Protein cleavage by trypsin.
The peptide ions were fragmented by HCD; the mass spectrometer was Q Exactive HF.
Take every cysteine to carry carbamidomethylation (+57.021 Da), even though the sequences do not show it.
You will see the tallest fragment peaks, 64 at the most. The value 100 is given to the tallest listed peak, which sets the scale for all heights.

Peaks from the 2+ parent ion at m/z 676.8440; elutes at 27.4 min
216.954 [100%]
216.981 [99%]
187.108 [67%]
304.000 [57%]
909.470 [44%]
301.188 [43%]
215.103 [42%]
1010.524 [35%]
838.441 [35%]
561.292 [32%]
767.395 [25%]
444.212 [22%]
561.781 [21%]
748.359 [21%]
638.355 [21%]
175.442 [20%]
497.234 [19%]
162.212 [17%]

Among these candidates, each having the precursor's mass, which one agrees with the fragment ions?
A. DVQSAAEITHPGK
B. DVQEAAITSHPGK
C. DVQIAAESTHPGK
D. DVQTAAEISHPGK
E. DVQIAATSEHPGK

DVQTAAEISHPGK (D). Count of matched b and y ions: 3 for A, 3 for B, 3 for C, 8 for D and 3 for E.

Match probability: 99%
Fragment annotation:
m/z 301.188: y3+
m/z 638.355: y6+
m/z 767.395: y7+
m/z 838.441: y8+
m/z 909.470: y9+
m/z 1010.524: y10+
m/z 215.103: b2+
m/z 444.212: b4+
m/z 561.292: y11-NH3++
m/z 497.234: b5-H2O+
m/z 187.108: a2+